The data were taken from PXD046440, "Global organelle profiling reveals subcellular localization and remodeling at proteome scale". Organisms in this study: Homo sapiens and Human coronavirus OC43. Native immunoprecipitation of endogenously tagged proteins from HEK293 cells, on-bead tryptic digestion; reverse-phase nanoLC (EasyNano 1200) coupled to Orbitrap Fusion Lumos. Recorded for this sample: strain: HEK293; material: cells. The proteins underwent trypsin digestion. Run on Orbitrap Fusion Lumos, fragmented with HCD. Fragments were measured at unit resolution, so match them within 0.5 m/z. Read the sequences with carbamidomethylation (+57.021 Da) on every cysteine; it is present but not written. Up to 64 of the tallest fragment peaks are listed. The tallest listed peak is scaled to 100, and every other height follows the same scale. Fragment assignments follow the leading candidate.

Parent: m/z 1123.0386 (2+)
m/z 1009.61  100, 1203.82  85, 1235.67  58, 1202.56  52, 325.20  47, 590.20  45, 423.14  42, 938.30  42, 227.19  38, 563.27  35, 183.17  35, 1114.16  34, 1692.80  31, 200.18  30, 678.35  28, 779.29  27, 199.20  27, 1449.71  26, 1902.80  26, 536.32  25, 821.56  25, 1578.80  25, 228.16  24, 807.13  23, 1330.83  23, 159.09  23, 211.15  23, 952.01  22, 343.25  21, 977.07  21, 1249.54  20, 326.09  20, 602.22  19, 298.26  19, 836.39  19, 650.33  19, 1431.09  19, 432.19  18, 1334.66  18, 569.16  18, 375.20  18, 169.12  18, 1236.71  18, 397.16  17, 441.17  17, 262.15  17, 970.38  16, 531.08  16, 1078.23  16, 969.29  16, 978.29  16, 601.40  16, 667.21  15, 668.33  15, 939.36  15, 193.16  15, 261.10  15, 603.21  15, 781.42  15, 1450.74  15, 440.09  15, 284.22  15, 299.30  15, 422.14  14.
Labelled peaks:
- y18^2 or y9, 1009.61
- y11, 1235.67
- b3-18, 325.20
- b4-17, 423.14
- y8, 938.30
- y5, 563.27
- precursor-18^2, 1114.16
- y15, 1692.80
- a2, 200.18
- y6, 678.35
- b7-17, 779.29
- y13, 1449.71
- y17, 1902.80
- b5-17, 536.32
- y14, 1578.80
- b2, 228.16
- b2-17, 211.15
- y17^2, 952.01
- b3, 343.25
- b6-17, 650.33
- y4, 432.19
- y12, 1334.66
- y3, 375.20
- b11, 1236.71
- y2, 262.15
- b6, 667.21
- y8 iso1, 939.36
- y13 iso1, 1450.74
- b4, 440.09
- b4-18, 422.14
Best candidate: QVDPLNEDVLLAMEDMGLDK, very high, 99%
Chemical formula: C95H157N23O35S2; Calculated monoisotopic mass: 2244.0654 Da; Error: -1.2 ppm; Explained intensity: 52%; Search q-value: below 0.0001; Protein match: Serine/threonine-protein kinase SIK3 (SIK3, Q9Y2K2); Location: 341-360; Species: Homo sapiens; Neutral mass: 2244.063 Da